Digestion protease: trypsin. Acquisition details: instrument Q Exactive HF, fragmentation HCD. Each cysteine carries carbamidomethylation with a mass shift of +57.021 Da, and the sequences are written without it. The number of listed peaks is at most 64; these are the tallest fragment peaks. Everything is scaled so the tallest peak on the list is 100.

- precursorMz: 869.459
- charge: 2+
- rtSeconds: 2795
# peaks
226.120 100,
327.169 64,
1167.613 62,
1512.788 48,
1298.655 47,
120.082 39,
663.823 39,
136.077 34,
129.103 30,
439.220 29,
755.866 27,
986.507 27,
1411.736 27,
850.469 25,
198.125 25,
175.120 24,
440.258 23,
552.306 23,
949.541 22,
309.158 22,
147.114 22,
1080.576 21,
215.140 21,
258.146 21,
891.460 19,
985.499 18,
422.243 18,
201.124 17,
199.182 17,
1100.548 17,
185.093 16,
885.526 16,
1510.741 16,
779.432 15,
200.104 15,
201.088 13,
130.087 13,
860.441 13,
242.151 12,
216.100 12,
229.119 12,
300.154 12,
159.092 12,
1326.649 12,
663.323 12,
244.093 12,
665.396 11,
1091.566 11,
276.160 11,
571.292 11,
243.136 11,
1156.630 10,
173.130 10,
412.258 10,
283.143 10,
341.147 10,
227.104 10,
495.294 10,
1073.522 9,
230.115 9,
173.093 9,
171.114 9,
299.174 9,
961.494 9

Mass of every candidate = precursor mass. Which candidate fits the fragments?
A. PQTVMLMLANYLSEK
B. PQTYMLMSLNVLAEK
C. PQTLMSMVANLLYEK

The peptide is PQTLMSMVANLLYEK (C). Ion types: b and y; matched: 6 for A, 6 for B and 18 for C.

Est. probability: 0.99
Explained peaks:
226.120  b2
327.169  b3
1167.613  y10
1512.788  y13
1298.655  y11
136.077  imm Y
129.103  y1-H2O
439.220  y3
1411.736  y12
850.469  y7
198.125  a2
440.258  b4
552.306  y4
949.541  y8
309.158  b3-H2O
147.114  y1
1080.576  y9
215.140  int(TL)
258.146  y2-H2O
422.243  b4-H2O
779.432  y6
130.087  y1-NH3
860.441  parent-H2O²⁺
665.396  y5
276.160  y2
571.292  b5
412.258  a4
1073.522  b10
230.115  int(QT)
171.114  int(VA)
299.174  a3